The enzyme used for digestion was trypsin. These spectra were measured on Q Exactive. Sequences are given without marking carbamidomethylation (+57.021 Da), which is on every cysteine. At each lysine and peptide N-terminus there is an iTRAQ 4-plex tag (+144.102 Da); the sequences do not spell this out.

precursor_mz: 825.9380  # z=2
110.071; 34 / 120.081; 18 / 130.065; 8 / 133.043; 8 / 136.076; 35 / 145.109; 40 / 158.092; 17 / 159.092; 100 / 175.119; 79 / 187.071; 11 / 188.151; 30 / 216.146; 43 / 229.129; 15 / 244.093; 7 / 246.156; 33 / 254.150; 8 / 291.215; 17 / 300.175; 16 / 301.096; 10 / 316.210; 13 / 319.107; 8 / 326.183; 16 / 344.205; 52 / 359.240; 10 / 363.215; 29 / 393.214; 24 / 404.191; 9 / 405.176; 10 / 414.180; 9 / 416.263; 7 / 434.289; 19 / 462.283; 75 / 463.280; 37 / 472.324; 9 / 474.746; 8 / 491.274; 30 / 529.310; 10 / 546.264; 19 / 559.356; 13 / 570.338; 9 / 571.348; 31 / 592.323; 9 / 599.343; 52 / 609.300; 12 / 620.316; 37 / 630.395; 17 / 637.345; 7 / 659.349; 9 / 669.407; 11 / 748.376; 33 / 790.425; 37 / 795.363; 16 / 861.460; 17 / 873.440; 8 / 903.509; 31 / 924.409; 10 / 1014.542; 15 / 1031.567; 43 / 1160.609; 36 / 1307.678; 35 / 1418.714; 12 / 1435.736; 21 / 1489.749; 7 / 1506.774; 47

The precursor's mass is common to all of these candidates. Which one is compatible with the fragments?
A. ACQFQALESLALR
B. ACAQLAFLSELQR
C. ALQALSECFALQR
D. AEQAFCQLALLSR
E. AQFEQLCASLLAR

E, AQFEQLCASLLAR. Per candidate, the matched b and y ions number 6 for A, 4 for B, 4 for C, 4 for D and 18 for E.

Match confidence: 0.99
Fragment annotation: 120.081 [imm F], 133.043 [imm C(cam)], 145.109 [tag ion], 158.092 [y1-NH3], 175.119 [y1], 188.151 [a1], 216.146 [b1], 229.129 [y2-NH3], 246.156 [y2], 301.096 [int. CAS-H2O], 316.210 [a2], 319.107 [int. CAS], 344.205 [b2], 359.240 [y3], 405.176 [int. QFE], 463.280 [a3], 472.324 [y4], 491.274 [b3], 559.356 [y5], 592.323 [a4], 620.316 [b4], 630.395 [y6], 748.376 [b5], 790.425 [y7], 861.460 [b6], 903.509 [y8], 1014.542 [y9-NH3], 1031.567 [y9], 1160.609 [y10], 1307.678 [y11], 1418.714 [y12-NH3], 1435.736 [y12]